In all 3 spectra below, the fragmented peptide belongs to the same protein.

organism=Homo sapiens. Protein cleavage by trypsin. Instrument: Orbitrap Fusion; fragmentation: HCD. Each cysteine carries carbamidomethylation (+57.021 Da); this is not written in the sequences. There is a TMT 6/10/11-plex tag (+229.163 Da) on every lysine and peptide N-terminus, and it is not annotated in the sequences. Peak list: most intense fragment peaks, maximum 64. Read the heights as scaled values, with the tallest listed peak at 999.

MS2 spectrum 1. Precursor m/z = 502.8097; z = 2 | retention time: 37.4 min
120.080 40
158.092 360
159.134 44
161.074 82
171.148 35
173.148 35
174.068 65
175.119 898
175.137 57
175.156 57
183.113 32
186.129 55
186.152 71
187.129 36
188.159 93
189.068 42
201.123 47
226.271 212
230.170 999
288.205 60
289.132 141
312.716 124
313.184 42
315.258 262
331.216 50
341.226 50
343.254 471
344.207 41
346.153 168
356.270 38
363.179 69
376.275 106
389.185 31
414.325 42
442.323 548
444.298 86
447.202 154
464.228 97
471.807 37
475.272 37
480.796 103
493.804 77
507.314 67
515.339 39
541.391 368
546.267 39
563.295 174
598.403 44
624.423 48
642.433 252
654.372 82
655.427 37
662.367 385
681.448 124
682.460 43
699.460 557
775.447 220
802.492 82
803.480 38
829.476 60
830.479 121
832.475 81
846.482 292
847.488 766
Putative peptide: LVVTGMR [99%]
Labelled peaks:
| m/z | ion |
|---|---|
| 230.170 | whole tag |
| 175.119 | y1 |
| 699.460 | b5 |
| 442.323 | b2 |
| 343.254 | b1 |
| 662.367 | y6 |
| 541.391 | b3 |
| 158.092 | y1-NH3 |
| 315.258 | a1 |
| 642.433 | b4 |
| 563.295 | y5 |
| 346.153 | y3-NH3 |
| 447.202 | y4-NH3 |
| 289.132 | y2-NH3 |
| 681.448 | b5-H2O |
| 464.228 | y4 |
| 161.074 | int(GM-CO) |
| 493.804 | precursor-H2O^2 |
| 363.179 | y3 |
| 624.423 | b4-H2O |
| 201.123 | int(VT) |
| 189.068 | int(GM) |
| 414.325 | a2 |
| 546.267 | y5-NH3 |
| 183.113 | int(VT-H2O) |
| 389.185 | int(VTGM) |

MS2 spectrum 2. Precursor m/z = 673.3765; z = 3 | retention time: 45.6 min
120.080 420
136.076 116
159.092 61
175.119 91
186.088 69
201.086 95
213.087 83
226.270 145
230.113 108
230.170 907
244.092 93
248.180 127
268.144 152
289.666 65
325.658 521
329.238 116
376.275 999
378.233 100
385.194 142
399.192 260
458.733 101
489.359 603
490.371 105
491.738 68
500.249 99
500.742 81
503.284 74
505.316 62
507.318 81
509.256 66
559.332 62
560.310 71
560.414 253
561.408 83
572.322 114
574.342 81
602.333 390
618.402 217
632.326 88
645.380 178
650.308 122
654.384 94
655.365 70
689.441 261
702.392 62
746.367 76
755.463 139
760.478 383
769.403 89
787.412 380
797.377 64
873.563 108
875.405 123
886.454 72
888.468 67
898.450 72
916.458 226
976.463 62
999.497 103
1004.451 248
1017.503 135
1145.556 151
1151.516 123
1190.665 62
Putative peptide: VSGEANETQIAEALK [95%]
Labelled peaks:
| m/z | ion |
|---|---|
| 376.275 | y1 |
| 230.170 | whole tag |
| 489.359 | y2 |
| 602.333 | b4 |
| 760.478 | y5 |
| 787.412 | b6 |
| 689.441 | y4 |
| 916.458 | b7 |
| 1145.556 | b9 |
| 1017.503 | b8 |
| 329.238 | b1 |
| 873.563 | y6 |
| 999.497 | b8-H2O |
| 769.403 | b6-H2O |
| 574.342 | a4 |
| 898.450 | b7-H2O |
| 655.365 | b5-H2O |

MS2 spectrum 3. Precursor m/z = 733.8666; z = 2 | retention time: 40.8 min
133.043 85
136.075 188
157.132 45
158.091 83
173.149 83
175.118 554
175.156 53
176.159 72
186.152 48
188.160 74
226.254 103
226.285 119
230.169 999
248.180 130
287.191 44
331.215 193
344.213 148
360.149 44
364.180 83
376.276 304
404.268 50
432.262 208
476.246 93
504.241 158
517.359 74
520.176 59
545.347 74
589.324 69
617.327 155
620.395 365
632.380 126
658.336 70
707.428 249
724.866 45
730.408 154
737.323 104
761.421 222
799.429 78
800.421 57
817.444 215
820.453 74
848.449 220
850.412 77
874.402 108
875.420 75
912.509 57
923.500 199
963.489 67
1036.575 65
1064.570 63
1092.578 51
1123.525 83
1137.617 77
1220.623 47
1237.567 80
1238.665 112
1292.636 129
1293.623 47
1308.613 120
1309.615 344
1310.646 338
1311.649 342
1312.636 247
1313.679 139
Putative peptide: NCLLSLCSDR [99%]
Labelled peaks:
| m/z | ion |
|---|---|
| 230.169 | whole tag |
| 175.118 | y1 |
| 817.444 | b5 |
| 504.241 | b2 |
| 617.327 | b3 |
| 730.408 | b4 |
| 344.213 | b1 |
| 1292.636 | b9 |
| 737.323 | y6 |
| 476.246 | a2 |
| 133.043 | imm. C(cam) |
| 1123.525 | y9 |
| 158.091 | y1-NH3 |
| 799.429 | b5-H2O |
| 850.412 | y7 |
| 589.324 | a3 |
| 963.489 | y8 |
| 520.176 | y4-NH3 |
| 800.421 | b5-NH3 |
| 912.509 | b6-H2O |
| 724.866 | precursor-H2O^2 |
| 360.149 | y3-NH3 |

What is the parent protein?
Protein zyg-11 homolog B (ZYG11B, Q9C0D3).

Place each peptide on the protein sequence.
VSGEANETQIAEALK (318-332), LVVTGMR (365-371), NCLLSLCSDR (427-436).

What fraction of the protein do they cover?
32/744 residues (4%).